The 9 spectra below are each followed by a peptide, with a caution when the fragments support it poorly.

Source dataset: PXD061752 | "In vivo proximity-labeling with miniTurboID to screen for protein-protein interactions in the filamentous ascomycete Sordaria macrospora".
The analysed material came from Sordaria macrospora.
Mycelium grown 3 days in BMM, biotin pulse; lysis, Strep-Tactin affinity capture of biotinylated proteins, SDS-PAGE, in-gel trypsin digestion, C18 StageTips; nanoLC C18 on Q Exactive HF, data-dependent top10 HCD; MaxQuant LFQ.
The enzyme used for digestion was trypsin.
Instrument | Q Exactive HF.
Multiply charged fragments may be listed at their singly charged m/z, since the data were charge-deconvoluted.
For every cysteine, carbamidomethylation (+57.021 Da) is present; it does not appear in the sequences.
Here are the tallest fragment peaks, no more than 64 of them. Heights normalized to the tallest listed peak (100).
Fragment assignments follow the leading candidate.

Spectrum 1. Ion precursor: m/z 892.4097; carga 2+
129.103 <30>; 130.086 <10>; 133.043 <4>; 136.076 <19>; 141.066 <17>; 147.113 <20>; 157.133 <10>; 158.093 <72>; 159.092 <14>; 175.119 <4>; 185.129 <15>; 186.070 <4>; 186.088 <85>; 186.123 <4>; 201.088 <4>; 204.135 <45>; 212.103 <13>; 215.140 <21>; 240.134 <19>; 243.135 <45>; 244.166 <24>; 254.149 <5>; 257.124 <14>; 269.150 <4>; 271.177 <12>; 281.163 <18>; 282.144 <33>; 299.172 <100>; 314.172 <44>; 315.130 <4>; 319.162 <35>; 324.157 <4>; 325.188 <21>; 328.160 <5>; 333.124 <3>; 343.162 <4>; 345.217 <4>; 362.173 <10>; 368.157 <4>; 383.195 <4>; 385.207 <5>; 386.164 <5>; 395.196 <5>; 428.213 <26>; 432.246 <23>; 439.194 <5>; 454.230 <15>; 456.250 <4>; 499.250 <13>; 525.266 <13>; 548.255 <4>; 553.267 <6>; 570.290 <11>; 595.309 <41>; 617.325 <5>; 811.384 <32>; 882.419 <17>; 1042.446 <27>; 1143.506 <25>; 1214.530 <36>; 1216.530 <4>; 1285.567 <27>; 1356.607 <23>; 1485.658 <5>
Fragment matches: 147.11 -> y1+, 204.14 -> y2+, 319.16 -> y3+, 432.25 -> y4+, 595.31 -> y5+, 811.38 -> y7+, 882.42 -> y8+, 1042.45 -> y9+, 1143.51 -> y10+, 1214.53 -> y11+, 1285.57 -> y12+, 1356.61 -> y13+, 1485.66 -> y14+, 186.09 -> b2+, 299.17 -> b3+, 428.21 -> b4+, 499.25 -> b5+, 570.29 -> b6+, 129.10 -> y1-H2O+, 130.09 -> y1-NH3+, 186.12 -> y2-H2O+, 281.16 -> b3-H2O+, 282.14 -> b3-NH3+, 553.27 -> b6-NH3+, 158.09 -> a2+, 271.18 -> a3+, 157.13 -> int. AL-CO, 185.13 -> int. AL, 201.09 -> int. EA, 215.14 -> int. LE-CO, 243.14 -> int. LE, 314.17 -> int. ALE, 333.12 -> int. ATC, 343.16 -> int. EAAA, 385.21 -> int. ALEA, 133.04 -> imm. C(cam), 136.08 -> imm. Y
First choice: NALEAAATCASEYLDGK (99%)
Mods: only the fixed ones
Formula: C74H118N20O29S
Precursor error: -2.6 ppm
Neutral mass: 1782.805 Da
Order not shown by the fragments: N1-A2, S11-E12

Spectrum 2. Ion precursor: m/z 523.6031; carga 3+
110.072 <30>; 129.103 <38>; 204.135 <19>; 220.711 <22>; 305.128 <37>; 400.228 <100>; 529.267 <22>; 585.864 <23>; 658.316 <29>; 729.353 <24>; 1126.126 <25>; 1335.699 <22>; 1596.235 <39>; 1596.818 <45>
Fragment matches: 400.23 -> y3+, 529.27 -> y4+, 658.32 -> y5+, 729.35 -> y6+, 129.10 -> b2++
First choice: KKDEPLEAEEPQR (90%)
Mods: none
Formula: C66H109N19O25
Precursor error: +2.1 ppm
Neutral mass: 1567.787 Da
Order not shown by the fragments: D3-E7, P11-R13

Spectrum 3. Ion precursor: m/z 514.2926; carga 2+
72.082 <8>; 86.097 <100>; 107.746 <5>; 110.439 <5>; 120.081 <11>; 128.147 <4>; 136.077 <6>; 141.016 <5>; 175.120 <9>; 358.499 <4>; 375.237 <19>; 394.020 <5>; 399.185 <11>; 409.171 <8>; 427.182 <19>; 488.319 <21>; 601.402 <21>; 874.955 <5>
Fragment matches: 175.12 -> y1+, 375.24 -> y3+, 488.32 -> y4+, 601.40 -> y5+, 427.18 -> b4+, 409.17 -> b4-H2O+, 399.19 -> a4+, 86.10 -> imm. L/I
First choice: [Gln->pyro-Glu]-QDSILILSR (99%)
Mods: cyclisation to pyroglutamate on the N-terminus
Formula: C45H78N12O15
Precursor error: -0.3 ppm
Neutral mass: 1026.571 Da
Order not shown by the fragments: Q1-I4, L7-S8

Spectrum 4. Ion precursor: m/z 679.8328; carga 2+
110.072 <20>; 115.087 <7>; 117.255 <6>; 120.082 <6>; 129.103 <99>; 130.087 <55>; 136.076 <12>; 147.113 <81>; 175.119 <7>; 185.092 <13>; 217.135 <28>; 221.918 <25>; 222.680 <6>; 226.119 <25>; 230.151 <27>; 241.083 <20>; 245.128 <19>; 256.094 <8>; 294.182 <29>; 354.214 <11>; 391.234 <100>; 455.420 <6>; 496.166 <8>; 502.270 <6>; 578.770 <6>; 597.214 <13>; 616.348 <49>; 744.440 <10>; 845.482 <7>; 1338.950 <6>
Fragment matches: 147.11 -> y1+, 294.18 -> y2+, 391.23 -> y3+, 616.35 -> y5+, 744.44 -> y6+, 845.48 -> y7+, 241.08 -> b2+, 129.10 -> y1-H2O+, 130.09 -> y1-NH3+, 502.27 -> y4-NH3+, 496.17 -> b5-H2O+, 597.21 -> b6-H2O+, 217.14 -> int. PF-CO, 226.12 -> int. PQ, 230.15 -> int. TK, 245.13 -> int. PF, 354.21 -> int. KPQ, 120.08 -> imm. F
First choice: [Gln->pyro-Glu]-QEDGTTKPQPFK (99%)
Mods: cyclisation to pyroglutamate on the N-terminus
Formula: C60H91N15O21
Precursor error: -0.3 ppm
Neutral mass: 1357.651 Da
Order not shown by the fragments: Q1-E2, D3-T5, P8-Q9

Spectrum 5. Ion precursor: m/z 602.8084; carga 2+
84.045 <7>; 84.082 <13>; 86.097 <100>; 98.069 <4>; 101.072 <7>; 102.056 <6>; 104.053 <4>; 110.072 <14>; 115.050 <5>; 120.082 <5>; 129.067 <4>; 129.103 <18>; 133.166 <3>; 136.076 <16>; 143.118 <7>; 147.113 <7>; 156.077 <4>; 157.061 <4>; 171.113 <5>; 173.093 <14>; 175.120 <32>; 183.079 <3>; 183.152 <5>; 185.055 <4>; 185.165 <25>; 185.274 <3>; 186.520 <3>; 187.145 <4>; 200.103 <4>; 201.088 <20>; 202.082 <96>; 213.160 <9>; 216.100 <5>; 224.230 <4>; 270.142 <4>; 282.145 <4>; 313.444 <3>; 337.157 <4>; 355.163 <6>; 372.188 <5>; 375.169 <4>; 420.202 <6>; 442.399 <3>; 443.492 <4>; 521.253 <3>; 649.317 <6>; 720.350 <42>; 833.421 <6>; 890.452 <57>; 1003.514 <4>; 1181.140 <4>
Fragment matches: 175.12 -> y1+, 420.20 -> y3+, 521.25 -> y4+, 649.32 -> y5+, 720.35 -> y6+, 833.42 -> y7+, 890.45 -> y8+, 202.08 -> b2+, 372.19 -> b4+, 185.06 -> b2-NH3+, 355.16 -> b4-NH3+, 143.12 -> int. IG-CO, 171.11 -> int. IG, 200.10 -> int. AQ, 84.05 -> imm. Q-NH3, 86.10 -> imm. L/I, 101.07 -> imm. Q, 104.05 -> imm. M
First choice: SNIGIAQTMNR (99%)
Mods: none
Formula: C48H85N17O17S
Precursor error: -0.6 ppm
Neutral mass: 1203.602 Da
Order not shown by the fragments: S1-N2, M9-N10

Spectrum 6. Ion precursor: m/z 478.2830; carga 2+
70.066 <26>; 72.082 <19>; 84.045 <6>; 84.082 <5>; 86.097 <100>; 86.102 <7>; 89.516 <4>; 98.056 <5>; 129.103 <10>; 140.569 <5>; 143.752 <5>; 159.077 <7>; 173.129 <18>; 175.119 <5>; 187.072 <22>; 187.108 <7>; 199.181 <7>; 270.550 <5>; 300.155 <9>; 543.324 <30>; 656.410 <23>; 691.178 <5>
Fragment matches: 175.12 -> y1+, 543.32 -> y5+, 656.41 -> y6+, 187.07 -> b2+, 300.16 -> b3+, 159.08 -> a2+, 70.07 -> imm. P, 86.10 -> imm. L/I
First choice: DALIGTPIR (99%)
Mods: none
Formula: C42H74N12O13
Precursor error: +1.7 ppm
Neutral mass: 954.551 Da
Order not shown by the fragments: D1-A2, G5-I8

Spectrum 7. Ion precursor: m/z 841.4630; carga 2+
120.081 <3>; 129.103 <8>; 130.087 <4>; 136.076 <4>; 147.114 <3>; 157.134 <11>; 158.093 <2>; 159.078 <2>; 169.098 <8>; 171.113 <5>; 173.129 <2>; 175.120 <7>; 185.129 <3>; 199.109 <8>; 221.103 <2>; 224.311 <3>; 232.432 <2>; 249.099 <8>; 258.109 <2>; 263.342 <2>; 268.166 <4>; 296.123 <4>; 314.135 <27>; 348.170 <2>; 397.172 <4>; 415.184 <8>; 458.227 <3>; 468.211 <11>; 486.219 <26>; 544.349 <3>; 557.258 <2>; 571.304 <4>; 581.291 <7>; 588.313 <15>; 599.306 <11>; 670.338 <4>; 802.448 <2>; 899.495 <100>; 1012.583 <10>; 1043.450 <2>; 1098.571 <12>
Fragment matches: 175.12 -> y1+, 588.31 -> y6+, 802.45 -> y8+, 899.50 -> y9+, 1012.58 -> y10+, 185.13 -> b2+, 599.31 -> b6+, 670.34 -> b7+, 158.09 -> y1-NH3+, 581.29 -> b6-H2O+, 157.13 -> a2+, 159.08 -> int. SA, 171.11 -> int. PT-CO, 199.11 -> int. PT, 296.12 -> int. PTD-H2O, 314.14 -> int. PTD, 415.18 -> int. PTDT, 486.22 -> int. PTDTA
First choice: AIPTDTAIPTIPSAASR (90%)
Mods: none
Formula: C73H124N20O25
Precursor error: +4.0 ppm
Neutral mass: 1680.911 Da
Order not shown by the fragments: A1-I2, P3-T6, T10-I11, P12-S16

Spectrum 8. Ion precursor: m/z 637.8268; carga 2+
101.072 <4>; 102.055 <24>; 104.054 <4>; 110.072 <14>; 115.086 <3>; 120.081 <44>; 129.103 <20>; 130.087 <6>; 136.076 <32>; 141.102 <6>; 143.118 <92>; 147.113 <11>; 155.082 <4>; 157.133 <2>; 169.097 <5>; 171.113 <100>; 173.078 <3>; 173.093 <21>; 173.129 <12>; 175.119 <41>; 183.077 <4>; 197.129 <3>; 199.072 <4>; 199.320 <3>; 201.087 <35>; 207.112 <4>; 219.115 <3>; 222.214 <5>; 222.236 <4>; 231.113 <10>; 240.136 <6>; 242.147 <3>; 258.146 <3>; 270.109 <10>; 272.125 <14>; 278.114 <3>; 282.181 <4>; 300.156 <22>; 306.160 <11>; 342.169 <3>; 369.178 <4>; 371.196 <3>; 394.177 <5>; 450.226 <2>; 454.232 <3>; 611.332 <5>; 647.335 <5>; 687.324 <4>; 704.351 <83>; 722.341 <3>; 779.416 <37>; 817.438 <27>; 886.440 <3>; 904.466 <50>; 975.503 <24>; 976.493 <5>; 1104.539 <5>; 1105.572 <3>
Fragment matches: 175.12 -> y1+, 306.16 -> y2+, 647.34 -> y5+, 704.35 -> y6+, 817.44 -> y7+, 904.47 -> y8+, 975.50 -> y9+, 1104.54 -> y10+, 171.11 -> b2+, 300.16 -> b3+, 371.20 -> b4+, 687.32 -> y6-NH3+, 143.12 -> a2+, 173.09 -> int. AE-CO, 183.08 -> int. AE-H2O, 201.09 -> int. AE, 240.14 -> int. SLG-H2O, 258.15 -> int. SLG, 272.13 -> int. AEA, 102.06 -> imm. E, 104.05 -> imm. M
First choice: VAEASLGNNLMR (99%)
Mods: none
Formula: C52H91N17O18S
Precursor error: -4.6 ppm
Neutral mass: 1273.639 Da
Order not shown by the fragments: V1-A2, N8-L10

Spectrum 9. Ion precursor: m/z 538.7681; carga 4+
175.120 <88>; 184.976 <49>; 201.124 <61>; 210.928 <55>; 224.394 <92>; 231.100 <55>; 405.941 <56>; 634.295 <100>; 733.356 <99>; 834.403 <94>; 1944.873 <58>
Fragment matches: 175.12 -> y1+, 834.40 -> y7+, 634.30 -> b5+, 733.36 -> b6+
First choice: RFENSVITEEITEGDEKR (60%); alternatively anything else (40%)
Neutral mass: 2151.043 Da